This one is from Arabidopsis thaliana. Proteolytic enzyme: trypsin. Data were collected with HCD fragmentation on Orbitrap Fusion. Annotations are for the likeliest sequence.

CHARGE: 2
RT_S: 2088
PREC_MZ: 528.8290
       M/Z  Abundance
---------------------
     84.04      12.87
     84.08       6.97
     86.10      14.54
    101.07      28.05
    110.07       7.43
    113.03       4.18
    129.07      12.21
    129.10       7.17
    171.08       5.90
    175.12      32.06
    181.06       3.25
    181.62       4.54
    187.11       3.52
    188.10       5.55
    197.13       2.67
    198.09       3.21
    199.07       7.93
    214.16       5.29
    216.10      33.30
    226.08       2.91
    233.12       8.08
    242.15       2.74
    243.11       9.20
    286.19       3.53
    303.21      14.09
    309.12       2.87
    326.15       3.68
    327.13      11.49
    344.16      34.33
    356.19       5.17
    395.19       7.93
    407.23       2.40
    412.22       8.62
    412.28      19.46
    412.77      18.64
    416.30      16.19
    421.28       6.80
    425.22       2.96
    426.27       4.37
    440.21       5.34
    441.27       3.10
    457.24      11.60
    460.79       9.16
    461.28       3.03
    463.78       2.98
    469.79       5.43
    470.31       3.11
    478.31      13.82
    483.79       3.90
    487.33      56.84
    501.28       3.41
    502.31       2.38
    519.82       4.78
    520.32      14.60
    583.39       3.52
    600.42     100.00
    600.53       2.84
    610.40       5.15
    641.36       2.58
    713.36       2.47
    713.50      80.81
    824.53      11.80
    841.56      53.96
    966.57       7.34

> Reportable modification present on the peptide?
Negative.

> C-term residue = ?
Arginine, symbol R.

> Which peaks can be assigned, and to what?
y1+ = 175.12; y2+ = 303.21; y3+ = 416.30; y4+ = 487.33; y5+ = 600.42; y6+ = 713.50; y7+ = 841.56; y7++ = 421.28; y8++ = 478.31; b2+ = 216.10; b3+ = 344.16; b4+ = 457.24; b6+ = 641.36; y2-NH3+ = 286.19; y4-NH3+ = 470.31; y5-NH3+ = 583.39; y7-NH3+ = 824.53; y7-NH3++ = 412.77; y8-NH3++ = 469.79; b2-H2O+ = 198.09; b2-NH3+ = 199.07; b3-H2O+ = 326.15; b3-NH3+ = 327.13; b4-NH3+ = 440.21; a2+ = 188.10; parent-H2O++ = 519.82; parent-NH3++ = 520.32; int(QL-CO) = 214.16; int(QL) = 242.15; int(NQ) = 243.11; int(NQL) = 356.19; int(QLLA) = 426.27; immonium Q-NH3 = 84.04; immonium K-NH3 = 84.08; immonium L/I = 86.10; immonium Q = 101.07

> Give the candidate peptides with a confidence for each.
1) TNQLLAIKR (high)

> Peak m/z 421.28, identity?
The signal at m/z 421.28 is annotated y7++: the last 7 residues (QLLAIKR), charge 2+.

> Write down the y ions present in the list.
y1, y2, y3, y4, y5, y6, y7 and y8.

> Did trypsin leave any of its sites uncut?
Missed after K8; count 1.